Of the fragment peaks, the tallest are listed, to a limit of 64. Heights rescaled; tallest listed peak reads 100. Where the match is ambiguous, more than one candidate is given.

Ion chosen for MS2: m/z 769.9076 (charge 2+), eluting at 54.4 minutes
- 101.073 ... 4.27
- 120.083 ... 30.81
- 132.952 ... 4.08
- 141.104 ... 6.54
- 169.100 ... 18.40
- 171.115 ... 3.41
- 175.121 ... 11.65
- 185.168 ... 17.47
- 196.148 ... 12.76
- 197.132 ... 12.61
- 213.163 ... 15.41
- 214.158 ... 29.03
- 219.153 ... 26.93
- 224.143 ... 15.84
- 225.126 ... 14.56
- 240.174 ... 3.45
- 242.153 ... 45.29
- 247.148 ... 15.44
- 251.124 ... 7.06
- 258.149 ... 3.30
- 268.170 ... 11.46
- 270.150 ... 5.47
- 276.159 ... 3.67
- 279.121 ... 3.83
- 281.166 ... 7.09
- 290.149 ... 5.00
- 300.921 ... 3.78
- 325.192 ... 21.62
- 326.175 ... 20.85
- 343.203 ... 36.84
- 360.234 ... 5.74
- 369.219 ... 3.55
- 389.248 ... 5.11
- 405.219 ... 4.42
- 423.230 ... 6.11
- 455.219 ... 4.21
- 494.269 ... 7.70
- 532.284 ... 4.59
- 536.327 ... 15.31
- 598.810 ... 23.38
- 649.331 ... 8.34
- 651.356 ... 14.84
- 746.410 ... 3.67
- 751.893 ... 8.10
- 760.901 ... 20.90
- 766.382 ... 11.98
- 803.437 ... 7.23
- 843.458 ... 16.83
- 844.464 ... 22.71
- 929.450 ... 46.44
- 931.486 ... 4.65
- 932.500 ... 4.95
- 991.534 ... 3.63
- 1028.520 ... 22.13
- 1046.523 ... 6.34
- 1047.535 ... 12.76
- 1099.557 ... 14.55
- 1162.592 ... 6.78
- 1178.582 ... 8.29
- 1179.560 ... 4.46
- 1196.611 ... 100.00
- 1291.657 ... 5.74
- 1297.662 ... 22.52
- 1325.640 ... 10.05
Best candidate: QLTPAVYDDFTIR
P(correct): 99%
Also possible: none
Modifications: none | Chemical formula: C70H107N17O22 | Calculated mass: 1537.7777 Da | Intensity explained: 67% | Source protein: Glutamate-1-semialdehyde 2,1-aminomutase (hemL, A0A1D2KDS5) | Residues: 319-331 | Order not shown by the fragments: Q1-L2, F10-I12
Fragment assignments: a1 (101.073), imm F (120.083), int(PA-CO) (141.104), int(PA) (169.100), int(AV) (171.115), y1 (175.121), a2 (214.158), b2-H2O (224.143), b2-NH3 (225.126), b2 (242.153), int(PAV) (268.170), int(TPA) (270.150), b3-H2O (325.192), b3-NH3 (326.175), b3 (343.203), int(TPAV) (369.219), b4-NH3 (423.230), b5-NH3 (494.269), y4 (536.327), y10^2 (598.810), y11^2 (649.331), y5 (651.356), precursor-H2O^2 (760.901), y6 (766.382), y7 (929.450), y8 (1028.520), y9 (1099.557), y10 (1196.611), y11 (1297.662)

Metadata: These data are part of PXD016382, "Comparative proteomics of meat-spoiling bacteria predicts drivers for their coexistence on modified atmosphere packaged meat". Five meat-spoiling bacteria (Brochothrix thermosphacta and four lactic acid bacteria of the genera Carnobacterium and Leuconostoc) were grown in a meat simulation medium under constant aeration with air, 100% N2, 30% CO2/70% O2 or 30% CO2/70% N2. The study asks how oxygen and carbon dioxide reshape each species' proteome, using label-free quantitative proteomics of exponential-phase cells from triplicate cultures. Cleaved with trypsin. Instrument: Q Exactive HF-X (fragmentation by HCD).